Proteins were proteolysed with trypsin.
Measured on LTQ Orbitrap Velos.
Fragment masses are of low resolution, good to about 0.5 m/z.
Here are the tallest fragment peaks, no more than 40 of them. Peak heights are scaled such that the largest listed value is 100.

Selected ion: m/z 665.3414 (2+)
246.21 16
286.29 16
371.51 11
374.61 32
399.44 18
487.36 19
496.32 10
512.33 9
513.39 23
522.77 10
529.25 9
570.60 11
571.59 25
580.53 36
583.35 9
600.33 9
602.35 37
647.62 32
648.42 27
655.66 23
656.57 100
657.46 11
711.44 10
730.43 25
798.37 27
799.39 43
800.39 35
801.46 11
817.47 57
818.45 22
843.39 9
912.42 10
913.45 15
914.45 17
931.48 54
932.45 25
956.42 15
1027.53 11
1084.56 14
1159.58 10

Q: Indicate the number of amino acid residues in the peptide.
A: 12 residues in total.

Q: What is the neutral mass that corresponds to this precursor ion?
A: 1328.668 Da; that is (m/z − 1.00728) times 2.

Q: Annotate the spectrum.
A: y2 at 246.21, y4 at 487.36, y5 at 602.35, y6 at 730.43, y7 at 817.47, y8 at 931.48, y9²⁺ at 522.77, y10 at 1159.58, y10²⁺ at 580.53, b3 at 286.29, b5 at 513.39, b6 at 600.33, b8 at 843.39, b9 at 956.42, b10 at 1084.56, y8-H2O at 913.45, y8-NH3 at 914.45, y9-NH3 at 1027.53, b5-NH3 at 496.32, b6-NH3 at 583.35, b7-NH3 at 711.44, p-H2O²⁺ at 656.57, y7 M+1 at 818.45, y8 M+1 at 932.45

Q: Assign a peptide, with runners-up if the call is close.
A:
  GIDLNSQDLQAR - 0.99